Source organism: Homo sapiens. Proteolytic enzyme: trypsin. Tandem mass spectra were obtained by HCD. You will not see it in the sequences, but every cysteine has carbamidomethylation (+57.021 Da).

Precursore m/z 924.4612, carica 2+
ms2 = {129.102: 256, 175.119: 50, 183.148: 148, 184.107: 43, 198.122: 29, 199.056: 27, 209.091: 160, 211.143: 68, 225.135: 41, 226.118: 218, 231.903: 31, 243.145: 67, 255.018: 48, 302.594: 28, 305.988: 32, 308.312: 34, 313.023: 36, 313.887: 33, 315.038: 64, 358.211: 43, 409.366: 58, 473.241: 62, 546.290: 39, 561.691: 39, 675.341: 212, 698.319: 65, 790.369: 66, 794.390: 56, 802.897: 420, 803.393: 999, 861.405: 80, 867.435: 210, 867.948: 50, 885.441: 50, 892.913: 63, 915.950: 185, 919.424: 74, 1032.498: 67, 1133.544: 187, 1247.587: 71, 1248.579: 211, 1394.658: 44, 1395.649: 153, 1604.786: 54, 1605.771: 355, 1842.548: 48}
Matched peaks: 175.119 -> y1; 546.290 -> y4; 675.341 -> y5; 790.369 -> y6; 919.424 -> y7; 1032.498 -> y8; 1133.544 -> y9; 1248.579 -> y10; 1395.649 -> y11; 698.319 -> y11(2+); 1605.771 -> y13; 803.393 -> y13(2+); 867.435 -> y14(2+); 243.145 -> b2; 794.390 -> y13-H2O(2+); 225.135 -> b2-H2O; 226.118 -> b2-NH3; 915.950 -> prec-NH3(2+); 183.148 -> int PL-CO; 211.143 -> int PL; 358.211 -> int PLF; 473.241 -> int PLFD
Likeliest peptide: NKPLFDTIQ[Deamidated]DEKNER (confident)
Formula: C79H126N22O29
Theoretical neutral mass: 1846.9061 Da
Precursor mass error: +0.9 ppm
Cleavages seen: 11 of 14
Taxon: Homo sapiens
Precursor neutral mass: 1846.908 Da